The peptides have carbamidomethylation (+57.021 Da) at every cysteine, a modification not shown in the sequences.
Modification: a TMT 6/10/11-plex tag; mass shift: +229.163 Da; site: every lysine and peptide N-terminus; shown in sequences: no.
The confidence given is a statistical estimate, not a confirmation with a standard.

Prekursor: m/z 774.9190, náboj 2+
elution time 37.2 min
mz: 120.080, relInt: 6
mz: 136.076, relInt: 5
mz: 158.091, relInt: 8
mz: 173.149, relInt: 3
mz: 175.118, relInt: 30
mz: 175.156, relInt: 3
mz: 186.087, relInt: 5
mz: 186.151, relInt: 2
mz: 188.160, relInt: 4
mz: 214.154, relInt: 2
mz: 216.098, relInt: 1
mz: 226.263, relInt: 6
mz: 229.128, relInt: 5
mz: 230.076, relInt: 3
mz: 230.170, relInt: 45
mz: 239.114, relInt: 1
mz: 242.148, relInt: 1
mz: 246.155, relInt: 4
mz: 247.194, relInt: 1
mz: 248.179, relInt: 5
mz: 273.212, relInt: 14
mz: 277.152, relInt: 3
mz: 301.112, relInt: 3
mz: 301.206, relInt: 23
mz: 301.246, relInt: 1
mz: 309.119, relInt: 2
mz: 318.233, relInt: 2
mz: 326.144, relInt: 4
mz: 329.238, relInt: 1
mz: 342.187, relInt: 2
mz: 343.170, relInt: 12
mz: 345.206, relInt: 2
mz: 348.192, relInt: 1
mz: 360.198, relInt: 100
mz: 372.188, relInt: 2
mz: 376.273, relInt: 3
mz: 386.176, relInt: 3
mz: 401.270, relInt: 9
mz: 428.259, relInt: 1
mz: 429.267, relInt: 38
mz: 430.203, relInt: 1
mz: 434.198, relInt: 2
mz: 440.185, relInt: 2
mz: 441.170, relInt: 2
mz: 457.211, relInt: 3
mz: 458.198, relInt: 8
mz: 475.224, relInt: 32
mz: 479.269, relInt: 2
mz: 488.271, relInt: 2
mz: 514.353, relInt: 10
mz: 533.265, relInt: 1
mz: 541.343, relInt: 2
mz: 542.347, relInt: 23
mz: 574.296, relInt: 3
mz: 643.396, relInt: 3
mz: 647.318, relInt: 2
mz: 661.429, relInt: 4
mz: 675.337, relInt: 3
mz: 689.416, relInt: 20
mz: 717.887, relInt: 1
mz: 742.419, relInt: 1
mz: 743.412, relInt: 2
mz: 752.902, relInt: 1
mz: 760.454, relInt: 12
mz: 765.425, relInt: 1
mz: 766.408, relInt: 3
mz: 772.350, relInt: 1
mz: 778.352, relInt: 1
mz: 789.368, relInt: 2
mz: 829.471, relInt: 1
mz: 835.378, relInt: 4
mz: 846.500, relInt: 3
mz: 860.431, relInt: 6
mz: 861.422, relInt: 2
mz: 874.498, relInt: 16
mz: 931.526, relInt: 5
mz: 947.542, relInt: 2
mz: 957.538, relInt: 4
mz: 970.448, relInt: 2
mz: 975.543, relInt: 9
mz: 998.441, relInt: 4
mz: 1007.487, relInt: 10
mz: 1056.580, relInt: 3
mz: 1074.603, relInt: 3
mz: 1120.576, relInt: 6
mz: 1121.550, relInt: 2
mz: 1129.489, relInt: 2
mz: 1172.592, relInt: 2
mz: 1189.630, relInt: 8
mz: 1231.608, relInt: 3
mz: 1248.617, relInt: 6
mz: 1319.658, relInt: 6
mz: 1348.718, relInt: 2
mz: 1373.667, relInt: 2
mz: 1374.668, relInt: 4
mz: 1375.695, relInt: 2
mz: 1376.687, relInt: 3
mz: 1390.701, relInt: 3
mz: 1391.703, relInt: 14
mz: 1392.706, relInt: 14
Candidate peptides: {"AQIFANTVDNAR": 0.99}
Modified residues: only the fixed ones; Calculated monoisotopic mass: 1547.8259 Da; Backbone bonds with an ion: 11 of 11; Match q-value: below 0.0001; Organism: Homo sapiens
Peak labels: 120.08 imm F; 158.09 y1-NH3; 175.12 y1; 186.09 internal-AN; 214.15 internal-QI-CO; 216.10 internal-NT; 229.13 y2-NH3; 230.08 internal-DN; 230.17 cleaved tag; 242.15 internal-QI; 246.16 y2; 273.21 a1; 301.11 internal-DNA; 301.21 b1; 342.19 y3-H2O; 343.17 y3-NH3; 360.20 y3; 401.27 a2; 429.27 b2; 457.21 y4-H2O; 458.20 y4-NH3; 475.22 y4; 514.35 a3; 542.35 b3; 574.30 y5; 675.34 y6; 689.42 b4; 760.45 b5; 766.41 p-NH3^2; 772.35 y7-NH3; 846.50 a6; 860.43 y8; 874.50 b6; 947.54 a7; 957.54 b7-H2O; 975.54 b7; 1007.49 y9; 1074.60 b8; 1120.58 y10; 1189.63 b9; 1231.61 y11-NH3; 1248.62 y11

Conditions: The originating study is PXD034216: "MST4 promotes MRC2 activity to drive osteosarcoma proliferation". Taxonomy: Homo sapiens. The study examines how the kinase MST4 drives osteosarcoma cell proliferation. SaOS-2 osteosarcoma cells overexpressing MST4 were compared with empty-vector control cells (three dish replicates each) by TMT-labelled quantitative proteomics, with follow-up PRM validation and siRNA knockdown of candidate proteins. Experimental condition: strain: SaOS-2; material: osteosarcoma cells; tmt mix: MST4 overexpression and empty vector control, three replicates each. Protein cleavage by trypsin. Data were collected with HCD fragmentation on Orbitrap Fusion.